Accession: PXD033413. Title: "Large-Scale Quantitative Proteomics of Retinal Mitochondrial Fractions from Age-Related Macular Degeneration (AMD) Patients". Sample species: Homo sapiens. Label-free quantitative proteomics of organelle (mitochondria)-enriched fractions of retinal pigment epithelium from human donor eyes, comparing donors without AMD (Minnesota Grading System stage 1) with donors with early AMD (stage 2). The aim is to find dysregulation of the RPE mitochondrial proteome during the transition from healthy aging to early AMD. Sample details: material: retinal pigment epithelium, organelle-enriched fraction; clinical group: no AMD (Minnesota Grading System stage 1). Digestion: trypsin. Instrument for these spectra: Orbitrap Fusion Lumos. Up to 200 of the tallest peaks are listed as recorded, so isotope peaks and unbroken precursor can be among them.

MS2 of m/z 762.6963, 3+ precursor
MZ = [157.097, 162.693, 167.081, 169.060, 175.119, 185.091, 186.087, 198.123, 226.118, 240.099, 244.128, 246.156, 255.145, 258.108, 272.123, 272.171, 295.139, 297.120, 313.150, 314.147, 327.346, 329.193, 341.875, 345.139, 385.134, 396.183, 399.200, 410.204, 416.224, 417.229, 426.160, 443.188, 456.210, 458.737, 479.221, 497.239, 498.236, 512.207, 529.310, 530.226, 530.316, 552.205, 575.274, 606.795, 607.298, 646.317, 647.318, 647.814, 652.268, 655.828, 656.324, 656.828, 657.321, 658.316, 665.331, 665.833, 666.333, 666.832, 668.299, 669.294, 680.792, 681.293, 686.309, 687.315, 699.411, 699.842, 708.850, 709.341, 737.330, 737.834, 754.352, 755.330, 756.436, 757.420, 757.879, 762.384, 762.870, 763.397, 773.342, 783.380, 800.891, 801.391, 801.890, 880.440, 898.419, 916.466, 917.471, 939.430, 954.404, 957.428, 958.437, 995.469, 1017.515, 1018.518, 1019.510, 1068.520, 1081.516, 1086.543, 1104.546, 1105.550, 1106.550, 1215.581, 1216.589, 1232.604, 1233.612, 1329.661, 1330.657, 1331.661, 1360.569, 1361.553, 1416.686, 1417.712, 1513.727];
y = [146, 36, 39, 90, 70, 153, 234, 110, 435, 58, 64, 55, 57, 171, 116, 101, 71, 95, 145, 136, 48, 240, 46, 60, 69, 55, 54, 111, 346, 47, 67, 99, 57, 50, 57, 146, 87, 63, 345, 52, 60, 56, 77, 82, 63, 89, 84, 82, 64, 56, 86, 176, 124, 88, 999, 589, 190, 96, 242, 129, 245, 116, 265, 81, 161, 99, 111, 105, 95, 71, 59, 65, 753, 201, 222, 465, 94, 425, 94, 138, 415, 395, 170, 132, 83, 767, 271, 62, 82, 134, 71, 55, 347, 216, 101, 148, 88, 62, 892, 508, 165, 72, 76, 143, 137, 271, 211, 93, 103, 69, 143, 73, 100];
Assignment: GQQESGVSPSPQSTC[Carbamidomethyl]GGLLSGPR (firm, 99%)
Theoretical neutral mass: 2285.0706 Da | Precursor mass error: -1.6 ppm | Bonds covered: 19 of 22 | Organism: Homo sapiens | Neutral mass: 2285.067 Da | Order not fixed by the main ion series: G1-Q2, G6-V7, G17-L18
Marked peaks:
ion	m/z
y1	175.119
y2	272.171
y3	329.193
y4	416.224
y5	529.310
y7	699.411
y8	756.436
y9	916.466
y9++	458.737
y10	1017.515
y11	1104.546
y12	1232.604
y13	1329.661
y13++	665.331
y14	1416.686
y14++	708.850
y15	1513.727
y16++	800.891
b2	186.087
b3	314.147
b4	443.188
b5	530.226
b7	686.309
b8	773.342
b10	957.428
y2-NH3	255.145
y4-NH3	399.200
y11-H2O	1086.543
y12-NH3	1215.581
y13-H2O++	656.324
y14-H2O++	699.842
b2-NH3	169.060
b3-NH3	297.120
b4-NH3	426.160
b5-H2O	512.207
b7-H2O	668.299
b8-H2O	755.330
a7	658.316
internal GV	157.097
internal SP-H2O	167.081
internal SP	185.091
internal PQ-CO	198.123
internal PQ	226.118
internal QE-H2O	240.099
internal SGV	244.128
internal QE	258.108
internal SPS	272.123
internal SPQ-H2O	295.139
internal SPQ	313.150
internal QES	345.139
internal PSPQ	410.204
internal PSPQS	497.239
y4 isotope	417.229
y5 isotope	530.316
y13++ isotope	665.833
y13++ 2nd isotope	666.333
y13++ 3rd isotope	666.832
b7 isotope	687.315
y16++ isotope	801.391
y16++ 2nd isotope	801.890
y9 isotope	917.471
b10 isotope	958.437
y10 isotope	1018.518
y11 isotope	1105.550
y11 2nd isotope	1106.550
y12-NH3 isotope	1216.589
y12 isotope	1233.612
y13 isotope	1330.657
y13 2nd isotope	1331.661